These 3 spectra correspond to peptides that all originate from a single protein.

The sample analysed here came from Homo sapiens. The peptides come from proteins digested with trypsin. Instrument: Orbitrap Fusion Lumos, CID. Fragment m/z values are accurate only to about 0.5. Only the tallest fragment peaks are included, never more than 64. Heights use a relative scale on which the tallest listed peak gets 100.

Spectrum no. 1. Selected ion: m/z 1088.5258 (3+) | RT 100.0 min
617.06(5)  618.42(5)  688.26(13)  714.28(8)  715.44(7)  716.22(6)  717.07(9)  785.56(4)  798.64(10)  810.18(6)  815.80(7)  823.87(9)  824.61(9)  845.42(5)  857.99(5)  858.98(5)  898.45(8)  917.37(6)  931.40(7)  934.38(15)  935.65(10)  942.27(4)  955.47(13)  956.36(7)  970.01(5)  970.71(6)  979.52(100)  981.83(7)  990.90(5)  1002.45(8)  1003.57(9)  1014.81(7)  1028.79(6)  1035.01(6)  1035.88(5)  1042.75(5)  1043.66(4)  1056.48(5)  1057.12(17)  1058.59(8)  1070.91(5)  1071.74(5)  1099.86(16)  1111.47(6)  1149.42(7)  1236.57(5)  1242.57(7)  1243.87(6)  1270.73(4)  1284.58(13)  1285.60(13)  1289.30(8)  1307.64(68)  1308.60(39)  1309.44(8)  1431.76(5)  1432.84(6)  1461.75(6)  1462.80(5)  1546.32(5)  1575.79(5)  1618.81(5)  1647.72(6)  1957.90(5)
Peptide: [TMT6plex]-QLGC[Carbamidomethyl]GWAM[Oxidation]SAPGNAWFGQGSGPIALDDVR
Probability: 0.99
Competing matches: none close
Fragment annotation: 898.45: y8; 955.47: y9; 1284.58: y13; 1431.76: y14; 845.42: y16^2+; 931.40: b6; 1002.45: b7; 1149.42: b8; 1236.57: b9; 1307.64: b10; 1461.75: b12; 1575.79: b13; 823.87: b14^2+; 1111.47: b19^2+; 970.01: y19-H2O^2+; 688.26: y6 or b4; 956.36: y9 isotope; 1285.60: y13 isotope; 1308.60: b10 isotope; 1432.84: y14 isotope; 1462.80: b12 isotope

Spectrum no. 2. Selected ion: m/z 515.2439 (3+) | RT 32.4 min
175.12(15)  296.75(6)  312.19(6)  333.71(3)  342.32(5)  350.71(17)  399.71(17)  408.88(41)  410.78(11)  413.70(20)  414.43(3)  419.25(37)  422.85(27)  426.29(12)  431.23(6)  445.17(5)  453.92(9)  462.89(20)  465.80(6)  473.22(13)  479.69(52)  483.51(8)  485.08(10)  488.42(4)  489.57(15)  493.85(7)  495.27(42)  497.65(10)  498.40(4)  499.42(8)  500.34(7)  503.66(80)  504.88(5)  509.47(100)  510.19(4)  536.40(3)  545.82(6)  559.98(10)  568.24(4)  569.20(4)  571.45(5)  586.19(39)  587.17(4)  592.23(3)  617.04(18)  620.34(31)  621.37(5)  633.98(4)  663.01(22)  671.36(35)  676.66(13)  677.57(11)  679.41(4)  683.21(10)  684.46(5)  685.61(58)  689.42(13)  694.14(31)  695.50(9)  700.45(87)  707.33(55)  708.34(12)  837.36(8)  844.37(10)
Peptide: [TMT6plex]-GWFSHNC[Carbamidomethyl]NHR
Probability: 0.99
Competing matches: none close
Fragment annotation: 175.12: y1; 312.19: y2; 426.29: y3; 586.19: y4; 350.71: y5^2+; 837.36: y6; 419.25: y6^2+; 462.89: y7^2+; 536.40: y8^2+; 473.22: b2; 620.34: b3; 707.33: b4; 844.37: b5; 422.85: b5^2+; 479.69: b6^2+; 559.98: b7^2+; 617.04: b8^2+; 685.61: b9^2+; 568.24: y4-H2O; 683.21: y5-NH3; 689.42: b4-H2O; 413.70: b5-H2O^2+; 445.17: a2; 592.23: a3; 509.47: precursor-H2O^3+; 587.17: y4 isotope; 621.37: b3 isotope; 708.34: b4 isotope

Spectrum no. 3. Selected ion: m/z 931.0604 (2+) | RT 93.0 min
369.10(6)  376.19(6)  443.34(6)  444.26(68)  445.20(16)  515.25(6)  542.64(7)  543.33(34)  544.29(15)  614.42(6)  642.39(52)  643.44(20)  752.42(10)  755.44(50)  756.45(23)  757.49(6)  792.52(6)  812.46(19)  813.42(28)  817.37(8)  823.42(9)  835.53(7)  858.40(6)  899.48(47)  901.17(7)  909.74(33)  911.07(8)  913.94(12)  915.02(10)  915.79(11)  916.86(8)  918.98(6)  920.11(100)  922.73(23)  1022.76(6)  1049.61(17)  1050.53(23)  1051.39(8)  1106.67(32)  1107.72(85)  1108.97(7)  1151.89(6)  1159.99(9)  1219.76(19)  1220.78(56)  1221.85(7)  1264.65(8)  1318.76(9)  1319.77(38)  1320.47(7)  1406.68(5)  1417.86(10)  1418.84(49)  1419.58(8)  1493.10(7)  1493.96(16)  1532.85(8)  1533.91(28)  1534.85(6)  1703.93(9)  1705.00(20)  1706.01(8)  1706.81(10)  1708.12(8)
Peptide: [TMT6plex]-VDVVLGPIQLQTPPR
Probability: 0.99
Competing matches: none close
Fragment annotation: 369.10: y3; 1049.61: y9; 1106.67: y10; 1219.76: y11; 1318.76: y12; 1417.86: y13; 1532.85: y14; 444.26: b2; 543.33: b3; 642.39: b4; 755.44: b5; 812.46: b6; 909.74: b7; 1022.76: b8; 515.25: a3; 614.42: a4; 445.20: b2 isotope; 544.29: b3 isotope; 643.44: b4 isotope; 756.45: b5 isotope

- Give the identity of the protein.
  Scavenger receptor cysteine-rich domain-containing protein DMBT1 (DMBT1, Q9UGM3).